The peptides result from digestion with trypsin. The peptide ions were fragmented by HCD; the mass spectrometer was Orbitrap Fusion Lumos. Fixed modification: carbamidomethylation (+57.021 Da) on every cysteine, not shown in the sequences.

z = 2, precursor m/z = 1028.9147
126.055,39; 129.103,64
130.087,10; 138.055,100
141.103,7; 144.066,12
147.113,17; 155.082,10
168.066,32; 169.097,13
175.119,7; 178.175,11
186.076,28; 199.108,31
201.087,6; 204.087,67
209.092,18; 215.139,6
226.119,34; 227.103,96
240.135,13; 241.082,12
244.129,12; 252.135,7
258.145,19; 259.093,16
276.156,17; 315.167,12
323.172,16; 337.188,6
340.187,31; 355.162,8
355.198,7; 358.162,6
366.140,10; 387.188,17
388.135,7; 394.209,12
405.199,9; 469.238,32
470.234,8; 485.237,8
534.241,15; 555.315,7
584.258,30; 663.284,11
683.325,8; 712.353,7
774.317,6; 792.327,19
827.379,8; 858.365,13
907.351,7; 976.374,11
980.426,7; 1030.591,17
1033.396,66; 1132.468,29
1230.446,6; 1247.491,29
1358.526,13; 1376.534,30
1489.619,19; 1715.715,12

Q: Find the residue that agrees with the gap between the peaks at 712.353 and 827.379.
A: The distance between the peaks is 115.026, which fits the residue mass of aspartate (D), 115.027.

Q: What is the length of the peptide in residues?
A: Peptide length = 17 residues.

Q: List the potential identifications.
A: DKPEIEDVGS(+79.97)DEEEEEK [99%]

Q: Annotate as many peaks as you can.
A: 129.10 -> y1-H2O; 130.09 -> y1-NH3; 147.11 -> y1; 226.12 -> b2-H2O; 227.10 -> b2-NH3; 241.08 -> int(EE-H2O); 244.13 -> b2; 258.15 -> y2-H2O; 259.09 -> int(EE); 276.16 -> y2; 323.17 -> b3-H2O; 337.19 -> int(KPE-H2O); 340.19 -> int(PEI); 355.20 -> int(KPE); 358.16 -> int(IED); 387.19 -> y3-H2O; 388.14 -> int(EEE); 405.20 -> y3; 534.24 -> y4; 584.26 -> b11-H3PO4^2; 663.28 -> y5; 683.33 -> int(PEIEDV); 712.35 -> b6; 774.32 -> y6-H2O; 792.33 -> y6; 827.38 -> b7; 858.37 -> y15-H3PO4^2; 907.35 -> y7; 976.37 -> y8-H3PO4; 1033.40 -> y9-H3PO4; 1230.45 -> y10; 1247.49 -> b11-H2O; 1376.53 -> b12-H2O; 1489.62 -> y13-H3PO4; 1715.72 -> y15-H3PO4

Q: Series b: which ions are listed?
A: b2, b6 and b7.

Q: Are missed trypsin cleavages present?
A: None present.

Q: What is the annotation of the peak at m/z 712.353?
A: Ion: b6. m/z: 712.353. Corresponds to the first 6 residues (DKPEIE), charge 1+.